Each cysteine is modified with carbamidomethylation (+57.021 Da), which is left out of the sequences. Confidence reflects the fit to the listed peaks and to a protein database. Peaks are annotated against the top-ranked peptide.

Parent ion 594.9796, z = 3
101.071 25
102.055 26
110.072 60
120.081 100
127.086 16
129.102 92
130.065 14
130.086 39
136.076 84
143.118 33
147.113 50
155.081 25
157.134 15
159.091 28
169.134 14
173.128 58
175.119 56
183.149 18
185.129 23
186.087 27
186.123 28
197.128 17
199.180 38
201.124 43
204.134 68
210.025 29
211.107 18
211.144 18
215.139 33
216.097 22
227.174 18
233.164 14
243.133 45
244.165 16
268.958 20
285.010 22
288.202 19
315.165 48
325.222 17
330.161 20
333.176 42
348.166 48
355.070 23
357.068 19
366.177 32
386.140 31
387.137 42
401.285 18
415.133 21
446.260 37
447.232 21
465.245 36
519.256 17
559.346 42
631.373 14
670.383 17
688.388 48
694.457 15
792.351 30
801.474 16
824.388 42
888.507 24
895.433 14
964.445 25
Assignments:
129.102	y1-H2O
204.134	y2
110.072	H immonium
147.113	y1
315.165	y3-H2O
348.166	b3-H2O
688.388	y6
201.124	a2
333.176	y3
824.388	b9
559.346	y5
130.086	y1-NH3
446.260	y4
465.245	b4
366.177	b3
186.123	y2-H2O
186.087	GGA internal
102.055	E immonium
964.445	b11-H2O
888.507	y8
216.097	TGG internal
447.232	b4-H2O
211.107	b2-H2O
670.383	y6-H2O
801.474	y7
895.433	b10
Leading candidate: [Acetyl]-VSHVSTGGGASLELLEGK
Confidence: very high, 99%
Competing matches: none close
Monoisotopic mass: 1781.9159 Da
Precursor mass error: +0.6 ppm
Explained intensity: 47%
Measured neutral mass: 1781.917 Da
Stretches of unproven order: V1-H3, S5-G9

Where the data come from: The sample analysed here came from Homo sapiens. Recorded for this sample: material: ejaculated spermatozoa. Proteins were digested with trypsin. Fragmentation = HCD.